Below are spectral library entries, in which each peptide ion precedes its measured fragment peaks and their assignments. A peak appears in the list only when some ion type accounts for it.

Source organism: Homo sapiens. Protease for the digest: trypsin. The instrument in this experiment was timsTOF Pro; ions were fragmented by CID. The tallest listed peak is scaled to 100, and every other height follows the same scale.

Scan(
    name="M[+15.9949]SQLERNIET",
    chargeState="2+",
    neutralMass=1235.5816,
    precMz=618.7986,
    peakList=[(536.268, 10, "y9-H2O++"), (609.799, 9, "parent-H2O++"), (610.283, 13, "parent-NH3++"), (761.375, 29, "b6"), (874.456, 52, "y7"), (875.402, 100, "b7"), (988.481, 44, "b8"), (1002.512, 44, "y8"), (1089.557, 11, "y9"), (1117.528, 76, "b9")]
)
Confidence: firm

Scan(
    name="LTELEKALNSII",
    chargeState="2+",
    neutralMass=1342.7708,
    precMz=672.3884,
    peakList=[(326.175, 16, "b3-H2O"), (344.183, 10, "b3"), (473.230, 9, "internal TELE"), (498.269, 19, "b9-NH3++"), (541.297, 37, "b10-H2O++"), (550.306, 34, "b10++"), (586.311, 11, "b5"), (887.514, 12, "y8"), (898.529, 42, "b8"), (1000.614, 61, "y9"), (1081.589, 65, "b10-H2O"), (1099.592, 100, "b10"), (1129.633, 56, "y10"), (1212.675, 25, "b11")]
)
Confidence: firm